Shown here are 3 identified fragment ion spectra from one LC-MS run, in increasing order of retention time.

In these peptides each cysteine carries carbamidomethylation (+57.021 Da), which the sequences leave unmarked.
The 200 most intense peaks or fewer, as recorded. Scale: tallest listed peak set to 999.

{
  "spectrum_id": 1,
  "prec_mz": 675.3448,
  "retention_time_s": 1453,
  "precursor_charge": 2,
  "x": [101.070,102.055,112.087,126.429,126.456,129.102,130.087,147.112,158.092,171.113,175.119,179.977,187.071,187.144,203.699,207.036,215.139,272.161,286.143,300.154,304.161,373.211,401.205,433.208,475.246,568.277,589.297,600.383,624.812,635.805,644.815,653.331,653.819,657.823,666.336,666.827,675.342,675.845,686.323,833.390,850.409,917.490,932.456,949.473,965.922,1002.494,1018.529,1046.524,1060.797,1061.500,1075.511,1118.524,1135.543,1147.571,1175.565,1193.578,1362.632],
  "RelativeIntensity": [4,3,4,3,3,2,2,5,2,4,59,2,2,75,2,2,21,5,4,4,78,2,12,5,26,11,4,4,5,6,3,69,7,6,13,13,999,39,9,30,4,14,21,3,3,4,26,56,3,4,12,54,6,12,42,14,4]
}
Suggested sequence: TLGEVFNREER (confidence 99%)
Matched intensity: 91%
Bond coverage: 9 of 10
Taxon: Sordaria macrospora
Peak identities:
- precursor²⁺, 675.342
- y2, 304.161
- a2, 187.144
- y1, 175.119
- b9, 1046.524
- y9-NH3, 1118.524
- b10, 1175.565
- precursor²⁺ isotope, 675.845
- y6-NH3, 833.390
- y7²⁺, 475.246
- a9, 1018.529
- b2, 215.139
- y7-NH3, 932.456
- b8, 917.490
- precursor-NH3²⁺, 666.827
- precursor-H2O²⁺, 666.336
- a10, 1147.571
- b4, 401.205
- y9²⁺, 568.277
- y5-NH3, 686.323
- y9, 1135.543
- y10²⁺, 624.812
- b3, 272.161
- y3, 433.208
- int(LG), 171.113
- y4, 589.297
- y8-NH3, 1061.500
- int(LGE), 300.154
- y6, 850.409
- immonium R-NH3, 112.087
- immonium E, 102.055
- y7, 949.473
- y1-NH3, 158.092
- int(GE), 187.071

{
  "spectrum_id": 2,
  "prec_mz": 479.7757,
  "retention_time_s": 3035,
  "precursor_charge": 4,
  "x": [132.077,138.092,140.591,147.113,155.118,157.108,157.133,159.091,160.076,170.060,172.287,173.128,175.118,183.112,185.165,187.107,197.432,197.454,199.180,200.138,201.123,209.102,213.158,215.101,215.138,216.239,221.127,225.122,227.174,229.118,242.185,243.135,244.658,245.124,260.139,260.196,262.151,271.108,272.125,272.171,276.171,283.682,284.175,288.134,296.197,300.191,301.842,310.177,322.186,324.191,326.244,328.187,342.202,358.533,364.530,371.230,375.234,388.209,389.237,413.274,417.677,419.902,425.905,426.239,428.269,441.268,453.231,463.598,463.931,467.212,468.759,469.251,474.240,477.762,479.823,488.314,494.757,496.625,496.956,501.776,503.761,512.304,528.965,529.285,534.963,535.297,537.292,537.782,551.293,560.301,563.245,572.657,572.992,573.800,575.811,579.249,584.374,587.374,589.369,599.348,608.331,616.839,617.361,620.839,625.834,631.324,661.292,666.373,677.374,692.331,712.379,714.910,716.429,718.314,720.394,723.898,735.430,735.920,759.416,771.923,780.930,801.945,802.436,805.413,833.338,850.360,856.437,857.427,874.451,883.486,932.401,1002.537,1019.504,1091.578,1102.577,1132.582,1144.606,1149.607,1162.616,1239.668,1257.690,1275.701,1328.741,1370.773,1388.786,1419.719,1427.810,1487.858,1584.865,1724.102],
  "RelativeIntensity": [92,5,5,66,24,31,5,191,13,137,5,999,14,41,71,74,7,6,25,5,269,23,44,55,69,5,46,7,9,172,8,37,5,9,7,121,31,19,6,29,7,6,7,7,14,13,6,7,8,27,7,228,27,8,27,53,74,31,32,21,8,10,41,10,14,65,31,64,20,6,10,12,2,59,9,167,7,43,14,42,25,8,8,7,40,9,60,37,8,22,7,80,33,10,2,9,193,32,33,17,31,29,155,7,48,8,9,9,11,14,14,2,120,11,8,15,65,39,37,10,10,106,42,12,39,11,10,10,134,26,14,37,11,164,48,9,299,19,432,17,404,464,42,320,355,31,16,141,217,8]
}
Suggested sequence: TVLDVLIAHASPDRRPR (confidence 99%)
Matched intensity: 69%
Bond coverage: 13 of 16
Taxon: Sordaria macrospora
Peak identities:
- a2, 173.128
- y11, 1275.701
- y10, 1162.616
- y11-H2O, 1257.690
- y12, 1388.786
- y12-H2O, 1370.773
- y10-H2O, 1144.606
- b2, 201.123
- int(VLD), 328.187
- y14-H2O, 1584.865
- y4, 584.374
- int(LD), 229.118
- y9, 1091.578
- y13, 1487.858
- y14²⁺, 801.945
- y15³⁺, 572.657
- int(DV-CO), 187.107
- int(VL-CO), 185.165
- y13-H2O²⁺, 735.430
- int(LDVL), 441.268
- y12³⁺, 463.598
- y9-H2O²⁺, 537.292
- y8²⁺, 477.762
- int(DV), 215.101
- int(VL), 213.158
- y13³⁺, 496.625
- b2-H2O, 183.112
- y11³⁺, 425.905
- y14³⁺, 534.963
- y13-NH3²⁺, 735.920
- y9-NH3²⁺, 537.782
- y15³⁺ isotope, 572.992
- y1-H2O, 157.108
- y10³⁺, 388.209
- y2, 272.171
- y9³⁺, 364.530
- y7, 883.486
- int(LI-CO), 199.180
- int(AH), 209.102
- y12³⁺ isotope, 463.931
- b3-H2O, 296.197
- y3, 428.269
- y13³⁺ isotope, 496.956
- y1, 175.118
- y8-NH3²⁺, 469.251
- y11³⁺ isotope, 426.239
- y8-H2O²⁺, 468.759
- int(LI), 227.174
- y14³⁺ isotope, 535.297
- int(IAH), 322.186
- y4-NH3²⁺, 284.175
- int(VLI), 326.244
Looks chimeric with: WTFKDGDVVELK, 3+, precursor 479.59. Ions: y1 147.113, y2 260.196, b2 288.134, y3 389.237, y5 587.374, y8 874.451, y9 1002.537, y10 1149.607

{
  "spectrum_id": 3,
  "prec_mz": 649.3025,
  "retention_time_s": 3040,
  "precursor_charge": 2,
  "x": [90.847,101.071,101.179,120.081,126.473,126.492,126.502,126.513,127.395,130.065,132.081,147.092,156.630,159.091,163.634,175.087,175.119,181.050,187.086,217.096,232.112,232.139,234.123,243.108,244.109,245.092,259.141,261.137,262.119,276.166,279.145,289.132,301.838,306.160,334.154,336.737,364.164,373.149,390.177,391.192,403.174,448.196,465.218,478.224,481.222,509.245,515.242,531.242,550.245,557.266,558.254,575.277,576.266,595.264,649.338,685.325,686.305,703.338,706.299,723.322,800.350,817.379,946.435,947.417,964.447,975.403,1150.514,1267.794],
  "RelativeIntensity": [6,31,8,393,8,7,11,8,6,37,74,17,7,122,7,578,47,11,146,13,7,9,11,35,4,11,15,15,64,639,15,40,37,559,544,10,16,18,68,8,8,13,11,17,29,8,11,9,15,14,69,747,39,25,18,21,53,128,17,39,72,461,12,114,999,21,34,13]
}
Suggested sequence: FWFNQPSDTR (confidence 99%)
Matched intensity: 81%
Bond coverage: 9 of 9
Taxon: Sordaria macrospora
Peak identities:
- y8, 964.447
- y5, 575.277
- y2, 276.166
- a2, 306.160
- b2, 334.154
- y7, 817.379
- immonium F, 120.081
- y6, 703.338
- immonium W, 159.091
- y8-NH3, 947.417
- y7-NH3, 800.350
- y5-NH3, 558.254
- int(FNQ), 390.177
- int(FN), 262.119
- y6-NH3, 686.305
- y1, 175.119
- b5, 723.322
- int(NQ), 243.108
- y9, 1150.514
- immonium Q, 101.071
- b3, 481.222
- b4, 595.264
- y6-H2O, 685.325
- y4, 478.224
- b5-NH3, 706.299
- y2-NH3, 259.141
- y5-H2O, 557.266
- int(WFN), 448.196
- y8-H2O, 946.435
- int(FN-CO), 234.123
- y3, 391.192
- int(NQ) isotope, 244.109

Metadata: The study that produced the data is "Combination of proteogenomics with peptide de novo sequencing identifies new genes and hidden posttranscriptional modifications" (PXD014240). Derived from Sordaria macrospora. Proteolytic enzyme: trypsin.